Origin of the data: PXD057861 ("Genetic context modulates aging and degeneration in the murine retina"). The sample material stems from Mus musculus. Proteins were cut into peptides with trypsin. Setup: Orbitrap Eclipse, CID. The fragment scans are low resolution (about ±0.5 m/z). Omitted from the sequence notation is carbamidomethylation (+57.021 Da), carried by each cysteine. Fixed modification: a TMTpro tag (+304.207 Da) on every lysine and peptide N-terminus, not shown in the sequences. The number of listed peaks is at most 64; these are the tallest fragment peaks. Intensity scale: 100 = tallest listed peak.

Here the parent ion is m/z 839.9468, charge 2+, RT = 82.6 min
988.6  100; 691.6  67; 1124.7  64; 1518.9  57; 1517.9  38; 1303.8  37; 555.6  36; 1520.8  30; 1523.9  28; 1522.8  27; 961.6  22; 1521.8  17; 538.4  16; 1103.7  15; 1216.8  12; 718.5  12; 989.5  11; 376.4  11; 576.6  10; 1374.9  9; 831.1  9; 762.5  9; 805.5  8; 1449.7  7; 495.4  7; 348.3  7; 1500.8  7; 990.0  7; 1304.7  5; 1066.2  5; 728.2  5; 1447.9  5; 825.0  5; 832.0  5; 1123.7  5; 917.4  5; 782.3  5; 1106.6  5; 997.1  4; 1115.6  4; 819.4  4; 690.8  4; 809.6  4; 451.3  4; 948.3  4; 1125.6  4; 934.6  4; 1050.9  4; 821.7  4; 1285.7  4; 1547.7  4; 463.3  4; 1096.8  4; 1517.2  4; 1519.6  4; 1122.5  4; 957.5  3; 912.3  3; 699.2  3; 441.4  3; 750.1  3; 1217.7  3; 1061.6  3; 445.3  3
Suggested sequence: ASLDAAQYPPWR
Confidence: 99%
Monoisotopic mass: 1677.8799 Da
Precursor error: -0.5 ppm
Matched intensity: 57%
Backbone bonds with an ion: 7 of 11
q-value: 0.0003
Protein match: Rod outer segment membrane protein 1 (Rom1, P32958)
Position in protein: 86-97
Taxon: Mus musculus
Measured neutral mass: 1677.879 Da
Peak identities: y4 = 555.6, y5 = 718.5, y8 = 988.6, y9 = 1103.7, y10 = 1216.8, y11 = 1303.8, b1 = 376.4, b2 = 463.3, b3 = 576.6, b4 = 691.6, b5 = 762.5, b7 = 961.6, b8 = 1124.7, y3-NH3 = 441.4, y4-NH3 = 538.4, y11-H2O = 1285.7, b2-H2O = 445.3, b8-H2O = 1106.6, a1 = 348.3, a8 = 1096.8, p-H2O^2 = 831.1, y8 M+1 = 989.5, b8 M+1 = 1125.6, y10 M+1 = 1217.7, y11 M+1 = 1304.7